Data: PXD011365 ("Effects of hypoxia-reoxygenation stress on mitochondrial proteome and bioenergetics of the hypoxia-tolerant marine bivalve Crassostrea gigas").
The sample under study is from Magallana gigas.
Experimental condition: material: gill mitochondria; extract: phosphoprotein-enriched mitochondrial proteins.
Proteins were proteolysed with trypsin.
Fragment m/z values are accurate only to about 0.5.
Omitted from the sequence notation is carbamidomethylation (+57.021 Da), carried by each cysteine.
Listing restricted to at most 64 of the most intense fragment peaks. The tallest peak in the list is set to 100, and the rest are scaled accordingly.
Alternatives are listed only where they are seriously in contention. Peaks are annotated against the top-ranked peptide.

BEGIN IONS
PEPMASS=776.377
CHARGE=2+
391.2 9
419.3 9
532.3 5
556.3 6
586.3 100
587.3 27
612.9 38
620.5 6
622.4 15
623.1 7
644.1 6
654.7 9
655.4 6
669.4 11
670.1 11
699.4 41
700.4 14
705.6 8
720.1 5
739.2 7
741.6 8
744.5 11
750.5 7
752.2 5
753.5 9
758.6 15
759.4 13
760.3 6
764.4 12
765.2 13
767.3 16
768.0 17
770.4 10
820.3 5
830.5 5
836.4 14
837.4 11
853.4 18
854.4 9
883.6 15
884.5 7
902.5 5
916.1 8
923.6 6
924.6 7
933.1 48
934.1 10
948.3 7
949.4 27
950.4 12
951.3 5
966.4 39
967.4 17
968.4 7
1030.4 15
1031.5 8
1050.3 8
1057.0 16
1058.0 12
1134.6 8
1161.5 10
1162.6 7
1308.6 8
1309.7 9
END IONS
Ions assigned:
586.3: y5
699.4: y6 +L
770.4: y7 +A
883.6: y8 +I
1161.5: y10 +MM[+15.9949]
1308.6: y11 +F
654.7: y11++
391.2: b3 +NEF
853.4: b7
966.4: b8 +L
765.2: b6-NH3
836.4: b7-NH3
948.3: b8-H2O
949.4: b8-NH3
767.3: precursor-H2O++
587.3: y5 13C
700.4: y6 13C
854.4: b7 13C
884.5: y8 13C
950.4: b8-NH3 13C
967.4: b8 13C
1162.6: y10 13C
Interpretation: NEFMM[+15.9949]IALPNLDK
Assignment confidence: 85%
Also possible: something unlisted - 15%
Modified residues: oxidation on M5
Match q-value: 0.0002